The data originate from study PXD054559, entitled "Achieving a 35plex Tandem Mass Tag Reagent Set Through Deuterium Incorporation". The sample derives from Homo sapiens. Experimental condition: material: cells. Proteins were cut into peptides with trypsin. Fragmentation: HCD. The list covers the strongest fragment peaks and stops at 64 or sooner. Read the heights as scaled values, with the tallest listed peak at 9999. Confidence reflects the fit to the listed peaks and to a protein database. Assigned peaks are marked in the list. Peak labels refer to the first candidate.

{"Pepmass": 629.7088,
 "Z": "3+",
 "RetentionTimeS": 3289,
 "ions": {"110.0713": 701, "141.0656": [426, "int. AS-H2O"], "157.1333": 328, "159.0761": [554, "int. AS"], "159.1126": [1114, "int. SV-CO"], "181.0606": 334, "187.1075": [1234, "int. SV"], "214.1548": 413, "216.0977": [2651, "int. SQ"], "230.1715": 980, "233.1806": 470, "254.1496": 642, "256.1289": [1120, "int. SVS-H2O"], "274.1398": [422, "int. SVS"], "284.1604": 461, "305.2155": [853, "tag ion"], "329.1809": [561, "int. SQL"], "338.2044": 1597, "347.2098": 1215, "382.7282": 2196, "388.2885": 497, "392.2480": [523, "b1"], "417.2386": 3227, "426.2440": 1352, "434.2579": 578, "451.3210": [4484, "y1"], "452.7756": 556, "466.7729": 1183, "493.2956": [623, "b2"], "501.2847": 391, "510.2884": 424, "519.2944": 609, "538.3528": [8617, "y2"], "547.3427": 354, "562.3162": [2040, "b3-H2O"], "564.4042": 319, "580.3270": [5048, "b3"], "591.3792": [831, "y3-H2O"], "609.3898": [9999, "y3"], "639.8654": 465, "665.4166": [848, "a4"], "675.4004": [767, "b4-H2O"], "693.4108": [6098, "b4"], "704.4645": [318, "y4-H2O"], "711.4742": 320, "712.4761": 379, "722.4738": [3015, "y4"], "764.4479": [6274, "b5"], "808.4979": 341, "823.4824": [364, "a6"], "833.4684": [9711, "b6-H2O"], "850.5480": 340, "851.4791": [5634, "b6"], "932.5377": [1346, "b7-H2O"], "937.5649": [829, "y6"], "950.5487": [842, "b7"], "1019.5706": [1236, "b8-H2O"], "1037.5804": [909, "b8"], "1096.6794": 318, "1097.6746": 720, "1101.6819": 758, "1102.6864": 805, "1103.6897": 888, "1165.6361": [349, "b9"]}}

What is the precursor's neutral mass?
1886.105 Da; that is (m/z − 1.00728) times 3.

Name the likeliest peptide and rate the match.
(tmtpro)-STSLASVSQLASK(tmtpro)
Assignment confidence: 0.99

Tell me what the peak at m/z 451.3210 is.
It is y1 at m/z 451.3210: the last residue (K), charge 1+.

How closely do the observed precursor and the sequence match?
Since the calculated m/z is 629.7063, the error works out to +4.0 ppm.

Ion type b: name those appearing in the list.
b1, b2, b3, b4, b5, b6, b7, b8 and b9.